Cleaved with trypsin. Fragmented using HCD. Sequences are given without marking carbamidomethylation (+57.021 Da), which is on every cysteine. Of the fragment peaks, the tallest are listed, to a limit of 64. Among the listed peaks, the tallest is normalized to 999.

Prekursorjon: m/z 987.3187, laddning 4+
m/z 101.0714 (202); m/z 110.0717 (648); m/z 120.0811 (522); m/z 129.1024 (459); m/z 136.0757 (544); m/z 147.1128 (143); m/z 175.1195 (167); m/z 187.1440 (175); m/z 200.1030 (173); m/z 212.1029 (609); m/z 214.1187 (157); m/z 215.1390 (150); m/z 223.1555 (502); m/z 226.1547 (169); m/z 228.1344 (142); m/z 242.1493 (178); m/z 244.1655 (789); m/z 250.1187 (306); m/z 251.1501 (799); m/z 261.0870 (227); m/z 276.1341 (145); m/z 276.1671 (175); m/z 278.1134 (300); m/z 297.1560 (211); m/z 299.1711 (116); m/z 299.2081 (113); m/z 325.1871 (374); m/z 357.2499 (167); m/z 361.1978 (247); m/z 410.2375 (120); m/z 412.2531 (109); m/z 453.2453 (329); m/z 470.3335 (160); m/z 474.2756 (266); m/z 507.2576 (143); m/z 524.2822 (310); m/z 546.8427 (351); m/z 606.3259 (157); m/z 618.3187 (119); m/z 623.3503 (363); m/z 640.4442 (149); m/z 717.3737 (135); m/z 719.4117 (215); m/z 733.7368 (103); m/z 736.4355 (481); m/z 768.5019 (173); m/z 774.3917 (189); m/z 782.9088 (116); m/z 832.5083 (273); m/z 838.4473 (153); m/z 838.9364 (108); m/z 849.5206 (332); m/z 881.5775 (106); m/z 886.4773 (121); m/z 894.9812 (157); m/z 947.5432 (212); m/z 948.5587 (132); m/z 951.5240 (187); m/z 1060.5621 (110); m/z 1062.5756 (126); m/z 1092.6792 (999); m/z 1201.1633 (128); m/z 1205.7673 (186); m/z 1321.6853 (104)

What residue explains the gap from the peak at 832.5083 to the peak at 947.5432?
The gap equals 115.0349 and corresponds to asparagine (N) with deamidation, which has a residue mass of 115.0269.

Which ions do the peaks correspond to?
mz,ion
147.1128,y1 +K
244.1655,y2 +P
357.2499,y3 +L
470.3335,y4 +L
640.4442,y6 +AV
768.5019,y7 +Q
881.5775,y8 +I
1092.6792,y10 +PN
546.8427,y10 2+
1205.7673,y11 +L
251.1501,b2 +HL
832.5083,b7
947.5432,b8 +N[Deamidated]
474.2756,b8 2+
1062.5756,b9 +D
717.3737,b12 2+ +EEL
774.3917,b13 2+ +N
838.4473,b14 2+ +K
894.9812,b15 2+ +L
951.5240,b16 2+ +L
129.1024,y1-H2O
226.1547,y2-H2O
361.1978,b3-H2O
886.4773,b15-NH3 2+
223.1555,a2
187.1440,int(TI-CO)
200.1030,int(AQ)
212.1029,int(PN)
214.1187,int(GGV)
215.1390,int(TI)
228.1344,int(LN)
242.1493,int(LQ)
299.1711,int(QAV)
325.1871,int(LPN)
412.2531,int(IQAV)
453.2453,int(PNIQ)
524.2822,int(PNIQA)
623.3503,int(PNIQAV)
101.0714,immonium Q
110.0717,immonium H

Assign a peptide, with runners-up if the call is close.
HLQLAIRN[Deamidated]DEELNKLLGGVTIAQGGVLPNIQAVLLPK (95%)

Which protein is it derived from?
Histone H2A type 1-A (H2AC1, Q96QV6), residues 83 to 119 (shared; other genes: 1).

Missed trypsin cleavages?
Yes: after R7 and K14 (2 in all).

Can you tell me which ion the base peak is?
The signal at m/z 1092.6792 corresponds to y10, namely the last 10 residues (PNIQAVLLPK), charge 1+.